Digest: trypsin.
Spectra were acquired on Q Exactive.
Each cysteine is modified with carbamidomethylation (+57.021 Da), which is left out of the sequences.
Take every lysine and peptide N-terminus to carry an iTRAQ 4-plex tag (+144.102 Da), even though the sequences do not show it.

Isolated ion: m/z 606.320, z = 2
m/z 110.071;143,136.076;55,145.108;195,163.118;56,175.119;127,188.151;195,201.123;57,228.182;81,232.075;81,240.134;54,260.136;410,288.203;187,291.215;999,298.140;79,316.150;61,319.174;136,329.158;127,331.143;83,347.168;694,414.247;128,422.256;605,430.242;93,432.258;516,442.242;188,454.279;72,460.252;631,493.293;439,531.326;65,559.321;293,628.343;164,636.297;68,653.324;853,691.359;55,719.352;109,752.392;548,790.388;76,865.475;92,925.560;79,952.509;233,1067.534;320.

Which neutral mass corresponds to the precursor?
1210.625 Da [(m/z − 1.00728) × 2].

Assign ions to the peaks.
291.215 [y1 +K] | 422.256 [y2 +M] | 493.293 [y3 +A] | 653.324 [y4 +C] | 752.392 [y5 +V] | 865.475 [y6 +I] | 952.509 [y7 +S] | 260.136 [b1 +D] | 347.168 [b2 +S] | 460.252 [b3 +I] | 559.321 [b4 +V] | 719.352 [b5 +C] | 790.388 [b6 +A] | 636.297 [y4-NH3] | 329.158 [b2-H2O] | 442.242 [b3-H2O] | 319.174 [a2] | 432.258 [a3] | 531.326 [a4] | 691.359 [a5] | 201.123 [SI internal] | 232.075 [CA internal] | 331.143 [VCA internal] | 145.108 [cleaved tag]

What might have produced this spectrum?
DSIVCAMK 0.99

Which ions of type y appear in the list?
y1, y2, y3, y4, y5, y6 and y7.